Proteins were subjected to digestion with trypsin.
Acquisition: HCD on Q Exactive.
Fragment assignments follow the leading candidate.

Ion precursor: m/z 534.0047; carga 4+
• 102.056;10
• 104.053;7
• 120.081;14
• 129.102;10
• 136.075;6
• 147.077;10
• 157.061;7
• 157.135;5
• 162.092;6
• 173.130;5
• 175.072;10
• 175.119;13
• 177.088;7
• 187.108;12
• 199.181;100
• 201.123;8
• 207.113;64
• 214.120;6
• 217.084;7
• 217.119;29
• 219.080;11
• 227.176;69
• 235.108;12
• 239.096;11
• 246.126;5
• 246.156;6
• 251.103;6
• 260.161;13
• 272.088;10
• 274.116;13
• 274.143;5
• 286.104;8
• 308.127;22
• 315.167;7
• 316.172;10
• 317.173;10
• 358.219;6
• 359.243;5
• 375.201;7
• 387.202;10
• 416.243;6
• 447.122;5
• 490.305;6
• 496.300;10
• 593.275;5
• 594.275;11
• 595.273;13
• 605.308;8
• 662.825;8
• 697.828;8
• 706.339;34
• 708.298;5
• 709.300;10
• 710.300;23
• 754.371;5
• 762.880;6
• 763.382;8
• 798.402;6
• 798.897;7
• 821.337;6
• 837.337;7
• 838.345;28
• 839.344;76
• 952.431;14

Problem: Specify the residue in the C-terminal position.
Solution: R, arginine.

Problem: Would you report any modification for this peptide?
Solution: No reportable modification.

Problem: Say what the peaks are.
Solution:
175.12  y1
246.16  y2
359.24  y3
496.30  y4
605.31  y10++
662.83  y11++
706.34  y12++
762.88  y13++
798.40  y14++
235.11  b2
697.83  y12-NH3++
754.37  y13-NH3++
207.11  a2
102.06  immonium E
120.08  immonium F
763.38  y13++ 13C
798.90  y14++ 13C

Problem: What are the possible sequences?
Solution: SFSSEALSDNDNNQKHLAR (secure)

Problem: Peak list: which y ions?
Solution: y1, y2, y3, y4, y10, y11, y12, y13 and y14.

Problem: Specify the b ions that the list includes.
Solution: b2.

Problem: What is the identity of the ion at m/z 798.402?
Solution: m/z 798.402 is due to y14++, that is, the last 14 residues (ALSDNDNNQKHLAR), charge 2+.

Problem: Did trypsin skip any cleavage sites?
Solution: 1, after K15.